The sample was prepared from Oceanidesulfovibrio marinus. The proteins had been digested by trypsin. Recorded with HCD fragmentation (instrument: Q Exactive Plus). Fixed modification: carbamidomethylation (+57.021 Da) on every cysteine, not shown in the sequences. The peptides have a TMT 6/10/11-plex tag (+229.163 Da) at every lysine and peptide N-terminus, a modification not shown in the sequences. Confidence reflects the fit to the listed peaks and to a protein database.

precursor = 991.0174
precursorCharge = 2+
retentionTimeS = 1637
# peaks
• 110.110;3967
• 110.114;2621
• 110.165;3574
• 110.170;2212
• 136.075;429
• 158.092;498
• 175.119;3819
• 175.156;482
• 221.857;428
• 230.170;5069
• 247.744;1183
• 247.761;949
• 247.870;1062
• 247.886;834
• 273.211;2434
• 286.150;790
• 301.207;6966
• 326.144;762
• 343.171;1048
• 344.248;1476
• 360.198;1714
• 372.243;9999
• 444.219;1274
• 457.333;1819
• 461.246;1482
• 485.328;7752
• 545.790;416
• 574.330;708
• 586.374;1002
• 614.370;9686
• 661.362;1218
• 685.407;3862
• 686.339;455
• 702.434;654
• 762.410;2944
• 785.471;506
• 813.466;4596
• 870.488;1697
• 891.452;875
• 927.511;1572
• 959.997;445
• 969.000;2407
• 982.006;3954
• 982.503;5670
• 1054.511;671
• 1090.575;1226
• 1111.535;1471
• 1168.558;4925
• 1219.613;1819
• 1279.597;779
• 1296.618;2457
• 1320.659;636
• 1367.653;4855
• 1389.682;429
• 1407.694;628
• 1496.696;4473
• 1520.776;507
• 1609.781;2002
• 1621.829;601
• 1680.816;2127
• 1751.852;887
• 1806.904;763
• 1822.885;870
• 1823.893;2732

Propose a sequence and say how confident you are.
AAIEAQGGYETSLTGQR
Probability correct: 99%

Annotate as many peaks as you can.
b(2) = 372.243, b(4) = 614.370, b(3) = 485.328, b(1) = 301.207, precursor-NH3++ = 982.503, whole tag = 230.170, y(11) = 1168.558, y(13) = 1367.653, b(6) = 813.466, y(14) = 1496.696, precursor-H2O++ = 982.006, b(5) = 685.407, y(1) = 175.119, y(7) = 762.410, y(12) = 1296.618, a(1) = 273.211, y(16) = 1680.816, y(15) = 1609.781, a(3) = 457.333, b(10) = 1219.613, y(3) = 360.198, b(7) = 870.488, b(8) = 927.511, y(4) = 461.246, a(2) = 344.248, y(10) = 1111.535, y(4)-NH3 = 444.219, b(9) = 1090.575, y(6) = 661.362, y(3)-NH3 = 343.171, a(4) = 586.374, y(8) = 891.452, y(2)-NH3 = 286.150, y(12)-NH3 = 1279.597, b(16) = 1806.904, y(5) = 574.330, y(9) = 1054.511, b(11) = 1320.659, b(12) = 1407.694, b(14) = 1621.829, b(13) = 1520.776, a(6) = 785.471, y(1)-NH3 = 158.092, imm Y = 136.075, b(12)-H2O = 1389.682

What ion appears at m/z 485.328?
m/z 485.328: b(3), the first 3 residues (AAI), charge 1+.